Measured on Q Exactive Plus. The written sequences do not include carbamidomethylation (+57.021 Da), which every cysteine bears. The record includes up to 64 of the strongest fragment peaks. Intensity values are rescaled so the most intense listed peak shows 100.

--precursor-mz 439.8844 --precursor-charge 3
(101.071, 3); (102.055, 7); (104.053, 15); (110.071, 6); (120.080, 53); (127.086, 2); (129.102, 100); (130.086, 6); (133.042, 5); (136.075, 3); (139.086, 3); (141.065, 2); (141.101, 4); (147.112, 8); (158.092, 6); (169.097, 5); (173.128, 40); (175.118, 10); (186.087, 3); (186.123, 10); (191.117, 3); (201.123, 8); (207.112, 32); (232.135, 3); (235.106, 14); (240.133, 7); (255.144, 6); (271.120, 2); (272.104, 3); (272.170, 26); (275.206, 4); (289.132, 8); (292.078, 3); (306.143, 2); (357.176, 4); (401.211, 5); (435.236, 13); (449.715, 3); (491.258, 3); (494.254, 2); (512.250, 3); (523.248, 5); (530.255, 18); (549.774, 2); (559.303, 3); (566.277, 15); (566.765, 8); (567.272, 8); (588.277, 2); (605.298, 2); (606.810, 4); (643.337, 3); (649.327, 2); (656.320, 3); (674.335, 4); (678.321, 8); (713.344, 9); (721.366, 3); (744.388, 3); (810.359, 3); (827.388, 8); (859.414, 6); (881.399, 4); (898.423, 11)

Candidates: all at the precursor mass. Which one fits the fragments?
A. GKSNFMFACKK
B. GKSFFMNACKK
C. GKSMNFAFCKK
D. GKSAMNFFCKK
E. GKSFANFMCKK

The answer is E, GKSFANFMCKK. How many b and y ions match? 6 for A, 9 for B, 6 for C, 6 for D and 14 for E.

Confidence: secure
Annotated peaks:
- 147.112: y1
- 275.206: y2
- 435.236: y3
- 566.277: y4
- 713.344: y5
- 357.176: y5++
- 827.388: y6
- 898.423: y7
- 449.715: y7++
- 523.248: y8++
- 566.765: y9++
- 186.123: b2
- 491.258: b5
- 605.298: b6
- 129.102: y1-H2O
- 130.086: y1-NH3
- 810.359: y6-NH3
- 881.399: y7-NH3
- 169.097: b2-NH3
- 255.144: b3-H2O
- 588.277: b6-NH3
- 306.143: internal SFA
- 104.053: imm M
- 120.080: imm F
- 133.042: imm C(cam)
- 567.272: y9++ isotope